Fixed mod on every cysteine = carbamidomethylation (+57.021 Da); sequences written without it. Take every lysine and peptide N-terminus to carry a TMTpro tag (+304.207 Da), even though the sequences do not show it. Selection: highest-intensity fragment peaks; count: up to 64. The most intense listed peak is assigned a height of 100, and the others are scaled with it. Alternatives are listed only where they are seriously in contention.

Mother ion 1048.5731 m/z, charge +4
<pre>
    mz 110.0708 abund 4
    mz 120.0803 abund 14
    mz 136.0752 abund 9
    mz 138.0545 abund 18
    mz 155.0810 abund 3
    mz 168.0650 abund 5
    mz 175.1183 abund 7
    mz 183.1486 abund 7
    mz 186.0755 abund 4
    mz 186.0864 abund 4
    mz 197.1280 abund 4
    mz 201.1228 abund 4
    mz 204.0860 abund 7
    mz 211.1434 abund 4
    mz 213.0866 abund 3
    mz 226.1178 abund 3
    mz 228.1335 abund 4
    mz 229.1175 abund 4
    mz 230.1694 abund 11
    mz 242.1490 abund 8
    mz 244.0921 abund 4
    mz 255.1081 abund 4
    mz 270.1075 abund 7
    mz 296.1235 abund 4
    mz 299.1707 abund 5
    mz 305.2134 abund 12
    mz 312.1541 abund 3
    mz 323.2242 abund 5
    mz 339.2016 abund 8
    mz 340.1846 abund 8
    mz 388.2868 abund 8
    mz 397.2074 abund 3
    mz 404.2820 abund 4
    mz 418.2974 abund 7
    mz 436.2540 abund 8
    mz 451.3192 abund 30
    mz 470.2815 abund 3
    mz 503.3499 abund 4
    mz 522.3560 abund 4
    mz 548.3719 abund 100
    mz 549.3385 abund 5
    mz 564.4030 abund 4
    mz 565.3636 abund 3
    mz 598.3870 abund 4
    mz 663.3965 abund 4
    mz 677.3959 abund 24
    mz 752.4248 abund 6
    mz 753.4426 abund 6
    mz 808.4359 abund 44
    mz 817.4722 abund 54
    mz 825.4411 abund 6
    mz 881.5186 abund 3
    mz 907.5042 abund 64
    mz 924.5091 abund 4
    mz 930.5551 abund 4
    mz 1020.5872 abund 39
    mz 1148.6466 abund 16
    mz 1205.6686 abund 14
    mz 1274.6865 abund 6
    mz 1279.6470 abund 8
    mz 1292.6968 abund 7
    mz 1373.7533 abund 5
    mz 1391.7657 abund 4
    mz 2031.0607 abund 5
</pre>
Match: MLQMVLQGSVGTTVNQGPLEVAQVFLSEIPGDPK (confidence 90%)
Formula: C174[13C]14H310N42[15N]4O56S2 | Calculated mass: 4190.2616 Da | Precursor error: +0.4 ppm | Explained intensity: 75% | Backbone bonds with an ion: 15 of 33 | Taxon: Mus musculus | Stretches of unproven order: G11-E28, P30-G31
Ions assigned: 451.3192 = y1, 548.3719 = y2, 663.3965 = y3, 817.4722 = y5, 930.5551 = y6, 436.2540 = b1, 549.3385 = b2, 677.3959 = b3, 808.4359 = b4, 907.5042 = b5, 1020.5872 = b6, 1148.6466 = b7, 1205.6686 = b8, 1292.6968 = b9, 1391.7657 = b10, 1274.6865 = b9-H2O, 1373.7533 = b10-H2O, 2031.0607 = b17-H2O, 155.0810 = internal GP, 183.1486 = internal PL-CO, 186.0864 = internal QG, 201.1228 = internal TV, 211.1434 = internal PL, 213.0866 = internal DP, 228.1335 = internal QV, 229.1175 = internal EV, 242.1490 = internal LQ, 270.1075 = internal PGD, 299.1707 = internal LQG, 340.1846 = internal PLE, 397.2074 = internal GPLE, 120.0803 = imm(F), 305.2134 = tag ion

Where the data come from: Taxonomy: Mus musculus. Conditions of this sample: material: chondrocytes; extract: total protein (unenriched); fraction: 10. Protein cleavage by trypsin. Spectra were acquired on Orbitrap Fusion Lumos.